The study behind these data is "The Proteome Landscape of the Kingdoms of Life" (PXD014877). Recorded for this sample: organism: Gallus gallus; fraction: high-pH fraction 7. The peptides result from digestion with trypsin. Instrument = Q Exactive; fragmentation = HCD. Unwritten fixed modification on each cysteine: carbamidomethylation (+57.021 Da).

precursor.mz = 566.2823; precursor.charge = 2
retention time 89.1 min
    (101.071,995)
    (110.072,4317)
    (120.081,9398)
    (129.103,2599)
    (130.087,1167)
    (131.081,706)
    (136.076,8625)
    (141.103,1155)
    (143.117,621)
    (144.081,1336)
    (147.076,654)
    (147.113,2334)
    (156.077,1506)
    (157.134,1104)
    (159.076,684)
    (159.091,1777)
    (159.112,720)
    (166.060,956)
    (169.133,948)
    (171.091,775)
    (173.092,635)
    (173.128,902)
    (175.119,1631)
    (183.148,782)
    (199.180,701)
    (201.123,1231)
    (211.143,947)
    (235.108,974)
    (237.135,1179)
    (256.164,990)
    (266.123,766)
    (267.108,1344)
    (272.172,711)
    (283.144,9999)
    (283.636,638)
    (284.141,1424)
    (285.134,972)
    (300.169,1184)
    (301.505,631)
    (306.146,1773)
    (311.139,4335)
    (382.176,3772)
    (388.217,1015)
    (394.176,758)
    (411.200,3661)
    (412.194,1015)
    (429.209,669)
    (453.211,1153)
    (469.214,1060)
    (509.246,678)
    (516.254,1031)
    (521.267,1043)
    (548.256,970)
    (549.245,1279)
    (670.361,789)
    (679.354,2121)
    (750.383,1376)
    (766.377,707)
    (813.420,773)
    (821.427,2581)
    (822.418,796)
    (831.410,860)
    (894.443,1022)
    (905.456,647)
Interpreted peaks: y1 +H at 156.077, y2 +Q at 284.141, y3 +Q at 412.194, y4 +G at 469.214, y5^2 +P at 283.636, y6 +L at 679.354, y7 +A at 750.383, y8 +A at 821.427, b2 +FY at 311.139, b3 +A at 382.176, b4 +A at 453.211, y2-H2O at 266.123, y2-NH3 at 267.108, y5-NH3 at 549.245, b8-NH3 at 831.410, a2 at 283.144, int(LP-CO) at 183.148, int(LP) at 211.143, int(YA) at 235.108, int(AAL) at 256.164, int(YAA) at 306.146, int(PGQQ) at 411.200, imm(Q) at 101.071, imm(H) at 110.072, imm(F) at 120.081, imm(Y) at 136.076
Sequence: FYAALPGQQH, high
Formula: C53H74N14O14; Theoretical neutral mass: 1130.5509 Da; Precursor mass error: -0.7 ppm; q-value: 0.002; Observed mass: 1130.550 Da; Order not shown by the fragments: F1-Y2